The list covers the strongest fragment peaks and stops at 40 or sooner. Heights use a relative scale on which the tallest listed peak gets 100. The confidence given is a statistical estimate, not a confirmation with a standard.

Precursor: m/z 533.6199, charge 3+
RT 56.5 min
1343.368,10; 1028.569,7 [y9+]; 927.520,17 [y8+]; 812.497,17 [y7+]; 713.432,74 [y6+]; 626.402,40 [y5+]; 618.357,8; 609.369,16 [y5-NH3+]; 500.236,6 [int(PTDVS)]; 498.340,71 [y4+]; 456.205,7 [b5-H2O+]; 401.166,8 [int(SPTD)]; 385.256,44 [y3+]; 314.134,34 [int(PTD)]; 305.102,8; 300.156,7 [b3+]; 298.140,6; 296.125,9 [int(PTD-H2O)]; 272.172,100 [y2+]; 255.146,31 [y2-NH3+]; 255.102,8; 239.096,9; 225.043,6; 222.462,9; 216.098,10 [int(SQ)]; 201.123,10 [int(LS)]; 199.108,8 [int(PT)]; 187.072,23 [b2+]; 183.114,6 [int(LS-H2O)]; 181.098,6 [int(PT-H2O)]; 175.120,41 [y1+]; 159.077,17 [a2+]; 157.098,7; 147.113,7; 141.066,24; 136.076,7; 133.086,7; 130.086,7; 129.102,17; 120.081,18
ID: ADLSSPTDVSQLIPR (near certain, 99%)
PTMs: none; Molecular formula: C68H115N19O25; Theoretical neutral mass: 1597.8312 Da; Error: +4.2 ppm; Bond coverage: 11 of 14; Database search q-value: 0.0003; Taxon: Sordaria macrospora

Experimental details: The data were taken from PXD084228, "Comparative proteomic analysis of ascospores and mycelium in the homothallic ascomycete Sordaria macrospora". The sample was sourced from Sordaria macrospora. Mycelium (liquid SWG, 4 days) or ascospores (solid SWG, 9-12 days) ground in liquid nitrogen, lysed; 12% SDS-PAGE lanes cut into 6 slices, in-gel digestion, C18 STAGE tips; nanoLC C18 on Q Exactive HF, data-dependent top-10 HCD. Sample conditions: genotype: wild type; medium: SWG medium. Digest: trypsin. For these measurements the instrument was Q Exactive HF and fragmentation was done by HCD.